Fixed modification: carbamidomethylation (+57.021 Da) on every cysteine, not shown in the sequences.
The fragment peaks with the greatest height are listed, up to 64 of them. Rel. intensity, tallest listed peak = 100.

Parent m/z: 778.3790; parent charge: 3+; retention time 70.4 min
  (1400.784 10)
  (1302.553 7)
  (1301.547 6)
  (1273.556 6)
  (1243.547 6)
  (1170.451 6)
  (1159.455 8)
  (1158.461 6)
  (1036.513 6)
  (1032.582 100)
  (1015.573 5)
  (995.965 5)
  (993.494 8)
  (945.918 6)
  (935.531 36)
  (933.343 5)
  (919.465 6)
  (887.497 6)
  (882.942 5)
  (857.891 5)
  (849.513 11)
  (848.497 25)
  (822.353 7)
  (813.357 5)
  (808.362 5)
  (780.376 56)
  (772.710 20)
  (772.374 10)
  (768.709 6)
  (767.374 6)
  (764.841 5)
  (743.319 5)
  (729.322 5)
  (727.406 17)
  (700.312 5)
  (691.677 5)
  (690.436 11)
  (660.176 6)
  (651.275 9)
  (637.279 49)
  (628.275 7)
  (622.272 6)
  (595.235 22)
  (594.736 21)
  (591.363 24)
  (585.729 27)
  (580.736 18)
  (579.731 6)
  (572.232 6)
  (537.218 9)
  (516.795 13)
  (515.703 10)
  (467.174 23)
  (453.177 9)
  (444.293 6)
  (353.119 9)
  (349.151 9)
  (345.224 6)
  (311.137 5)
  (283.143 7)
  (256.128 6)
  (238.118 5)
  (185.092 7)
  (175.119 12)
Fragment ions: 175.12: y1 +R, 345.22: y3 +LG, 444.29: y4 +V, 591.36: y5 +F, 690.44: y6 +V, 848.50: y8 +AS, 935.53: y9 +S, 1032.58: y10 +P, 516.80: y10++, 1400.78: y14, 919.47: y18++, 1036.51: y20++ +SF, 349.15: b4, 933.34: b9, 1301.55: b13, 1170.45: b12-H2O, 1273.56: a13, 772.37: prec-H2O+++, 772.71: prec-NH3+++, 185.09: internal PS, 238.12: internal PAS-H2O, 256.13: internal PAS, 1302.55: b13 isotope
ID: GGFSFGNVEPASLPSASVFVLGR and a calcium ion in place of two protons (+37.947 Da), position not fixed by the fragments
Reliability: 0.90
Neutral mass: 2332.115 Da

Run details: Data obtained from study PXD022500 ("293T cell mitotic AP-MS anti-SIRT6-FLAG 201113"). Sample source (organism): Homo sapiens. Experimental condition: strain: HEK293T; material: cells; treatment: paclitaxel (mitotic arrest); time: mitosis; medium: DMEM with 10% fetal bovine serum; extract: anti-FLAG immunoprecipitation, in-gel digest. Protease used: trypsin. Mass spectrometer: Q Exactive HF. Fragmentation method: HCD.